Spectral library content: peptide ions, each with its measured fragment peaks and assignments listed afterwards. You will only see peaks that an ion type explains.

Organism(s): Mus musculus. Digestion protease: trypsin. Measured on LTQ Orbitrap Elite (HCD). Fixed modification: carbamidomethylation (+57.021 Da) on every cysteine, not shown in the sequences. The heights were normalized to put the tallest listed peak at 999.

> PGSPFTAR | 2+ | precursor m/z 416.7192
120.08(999) imm(F), 155.08(456) b2,
175.12(483) y1, 242.11(342) b3,
296.17(304) y5++, 330.68(421) y6-H2O++,
591.33(617) y5, 678.36(308) y6,
735.38(476) y7
Match confidence: probable